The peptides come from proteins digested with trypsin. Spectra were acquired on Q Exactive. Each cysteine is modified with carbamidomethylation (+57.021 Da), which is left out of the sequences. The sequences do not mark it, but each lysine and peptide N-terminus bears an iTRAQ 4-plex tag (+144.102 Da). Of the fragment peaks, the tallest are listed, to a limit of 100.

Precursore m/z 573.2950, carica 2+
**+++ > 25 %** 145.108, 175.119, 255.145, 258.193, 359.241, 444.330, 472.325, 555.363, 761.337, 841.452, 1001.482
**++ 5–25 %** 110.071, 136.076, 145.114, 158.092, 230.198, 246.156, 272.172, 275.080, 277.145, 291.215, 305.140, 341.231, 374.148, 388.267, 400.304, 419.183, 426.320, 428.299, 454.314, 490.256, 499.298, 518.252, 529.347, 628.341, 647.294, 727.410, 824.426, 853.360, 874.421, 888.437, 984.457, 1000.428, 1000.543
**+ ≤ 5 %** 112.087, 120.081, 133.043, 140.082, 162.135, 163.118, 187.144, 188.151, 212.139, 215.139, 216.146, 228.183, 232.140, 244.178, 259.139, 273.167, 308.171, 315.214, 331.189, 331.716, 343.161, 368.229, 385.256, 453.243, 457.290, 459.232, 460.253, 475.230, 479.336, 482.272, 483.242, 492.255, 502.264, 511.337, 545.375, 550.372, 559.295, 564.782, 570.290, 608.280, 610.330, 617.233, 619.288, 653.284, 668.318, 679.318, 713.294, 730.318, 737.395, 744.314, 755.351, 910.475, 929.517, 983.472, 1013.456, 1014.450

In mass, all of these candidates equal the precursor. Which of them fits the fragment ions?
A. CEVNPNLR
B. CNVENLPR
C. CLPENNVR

Choice B, CNVENLPR.

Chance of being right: 99%
Matched peaks:
- 112.087: imm. R-NH3
- 133.043: imm. C(cam)
- 145.108: tag ion
- 158.092: y1-NH3
- 175.119: y1
- 255.145: y2-NH3
- 272.172: y2
- 277.145: a1
- 305.140: b1
- 343.161: NVE internal
- 368.229: y3-NH3
- 385.256: y3
- 419.183: b2
- 482.272: y4-NH3
- 490.256: a3
- 499.298: y4
- 518.252: b3
- 564.782: p-NH3²⁺
- 610.330: y5-H2O
- 628.341: y5
- 647.294: b4
- 727.410: y6
- 744.314: b5-NH3
- 761.337: b5
- 824.426: y7-NH3
- 841.452: y7
- 874.421: b6